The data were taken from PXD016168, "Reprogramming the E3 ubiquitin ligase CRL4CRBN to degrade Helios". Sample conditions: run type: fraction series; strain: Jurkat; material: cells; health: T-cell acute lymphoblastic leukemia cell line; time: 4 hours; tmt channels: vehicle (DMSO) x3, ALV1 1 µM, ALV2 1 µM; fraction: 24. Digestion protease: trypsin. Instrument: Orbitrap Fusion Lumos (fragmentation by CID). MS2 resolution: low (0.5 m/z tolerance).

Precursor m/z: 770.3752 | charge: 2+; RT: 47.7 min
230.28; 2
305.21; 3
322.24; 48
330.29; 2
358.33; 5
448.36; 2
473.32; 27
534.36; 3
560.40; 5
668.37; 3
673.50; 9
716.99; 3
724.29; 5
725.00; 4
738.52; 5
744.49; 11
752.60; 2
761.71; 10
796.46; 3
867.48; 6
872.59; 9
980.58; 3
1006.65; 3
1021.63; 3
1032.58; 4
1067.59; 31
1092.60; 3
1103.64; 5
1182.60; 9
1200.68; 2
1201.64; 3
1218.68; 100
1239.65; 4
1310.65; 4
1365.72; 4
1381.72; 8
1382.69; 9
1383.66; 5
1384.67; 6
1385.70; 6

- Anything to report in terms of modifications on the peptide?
  Yes. To be listed: a TMT 6/10/11-plex tag on the N-terminus and carbamidomethylation on C7.

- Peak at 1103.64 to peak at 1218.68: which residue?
  The gap equals 115.04 and corresponds to aspartate (D), which has a residue mass of 115.03.

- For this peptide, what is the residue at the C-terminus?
  Arginine, R.

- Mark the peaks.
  [(322.24, "y_2"), (668.37, "y_5"), (796.46, "y_6"), (867.48, "y_7"), (980.58, "y_8"), (1067.59, "y_9"), (534.36, "y_9++"), (1182.60, "y_10"), (358.33, "b_1"), (473.32, "b_2"), (560.40, "b_3"), (673.50, "b_4"), (744.49, "b_5"), (872.59, "b_6"), (1032.58, "b_7"), (1103.64, "b_8"), (1218.68, "b_9"), (1365.72, "b_10"), (305.21, "y_2-NH3"), (1200.68, "b_9-H2O"), (1201.64, "b_9-NH3"), (330.29, "a_1"), (761.71, "p-H2O++")]

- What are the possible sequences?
  [TMT6plex]-QDSLAQC[Carbamidomethyl]ADFR 0.99